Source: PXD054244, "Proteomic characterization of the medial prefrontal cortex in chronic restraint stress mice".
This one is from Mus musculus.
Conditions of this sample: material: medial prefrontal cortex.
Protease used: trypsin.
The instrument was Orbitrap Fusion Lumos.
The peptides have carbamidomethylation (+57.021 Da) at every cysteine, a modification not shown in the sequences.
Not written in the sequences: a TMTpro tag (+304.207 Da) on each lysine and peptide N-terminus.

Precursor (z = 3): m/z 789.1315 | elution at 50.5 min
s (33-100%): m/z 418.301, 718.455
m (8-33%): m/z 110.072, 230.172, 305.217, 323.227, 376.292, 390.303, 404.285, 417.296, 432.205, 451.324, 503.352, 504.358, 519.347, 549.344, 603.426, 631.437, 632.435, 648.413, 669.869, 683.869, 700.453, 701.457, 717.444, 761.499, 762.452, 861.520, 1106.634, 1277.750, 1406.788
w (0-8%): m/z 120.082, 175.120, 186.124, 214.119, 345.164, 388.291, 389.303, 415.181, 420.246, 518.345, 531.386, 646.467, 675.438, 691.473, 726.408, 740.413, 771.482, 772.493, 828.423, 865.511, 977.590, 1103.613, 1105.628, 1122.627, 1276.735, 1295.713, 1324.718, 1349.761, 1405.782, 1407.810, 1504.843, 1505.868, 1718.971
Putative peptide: LMVNVVEGIELKPCR - 0.99
Modifications: only the fixed ones
Precursor mass error: +8.8 ppm
Share of listed intensity explained: 32%
Bonds covered: 11 of 14
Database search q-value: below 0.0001
Protein's organism: Mus musculus
Measured neutral mass: 2364.373 Da
Assignments: [(175.12, "y1"), (305.22, "whole tag"), (390.30, "a1"), (415.18, "y3-NH3"), (418.30, "b1"), (432.21, "y3"), (549.34, "b2"), (648.41, "b3"), (675.44, "internal ELK"), (762.45, "b4"), (772.49, "internal ELKP"), (861.52, "b5"), (977.59, "y5"), (1106.63, "y6"), (1276.74, "y8"), (1405.78, "y9"), (1406.79, "y9 M+1"), (1504.84, "y10")]